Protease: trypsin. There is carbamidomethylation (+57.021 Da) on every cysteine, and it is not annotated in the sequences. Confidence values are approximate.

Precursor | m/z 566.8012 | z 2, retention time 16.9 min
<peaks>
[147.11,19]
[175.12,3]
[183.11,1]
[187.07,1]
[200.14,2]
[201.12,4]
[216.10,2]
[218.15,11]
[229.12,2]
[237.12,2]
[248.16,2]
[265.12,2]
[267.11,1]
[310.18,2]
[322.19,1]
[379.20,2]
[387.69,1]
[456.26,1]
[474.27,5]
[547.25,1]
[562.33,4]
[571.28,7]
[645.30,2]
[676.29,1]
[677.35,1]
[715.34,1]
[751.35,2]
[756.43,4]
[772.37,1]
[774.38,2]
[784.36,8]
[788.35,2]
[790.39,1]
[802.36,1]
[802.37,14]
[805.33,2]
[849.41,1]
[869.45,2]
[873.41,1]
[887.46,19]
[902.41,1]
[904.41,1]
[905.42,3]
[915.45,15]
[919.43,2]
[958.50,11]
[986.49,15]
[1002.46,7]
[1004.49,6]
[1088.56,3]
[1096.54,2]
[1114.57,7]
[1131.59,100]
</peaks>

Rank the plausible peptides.
LGERN(+0.98)GSSLAK (very strong)

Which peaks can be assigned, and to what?
147.11	y1 +K
218.15	y2 +A
677.35	y7
456.26	b4
571.28	b5 +N(+0.98)
802.37	b8 +GSS
915.45	b9 +L
986.49	b10 +A
200.14	y2-H2O
201.12	y2-NH3
784.36	b8-H2O
774.38	a8
887.46	a9
958.50	a10

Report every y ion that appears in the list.
y1, y2 and y7.

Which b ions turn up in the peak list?
b4, b5, b8, b9 and b10.

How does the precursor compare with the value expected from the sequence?
Computed m/z 566.8015, giving -0.5 ppm error.

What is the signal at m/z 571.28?
At m/z 571.28 the ion is b5, which denotes the first 5 residues (LGERN), charge 1+.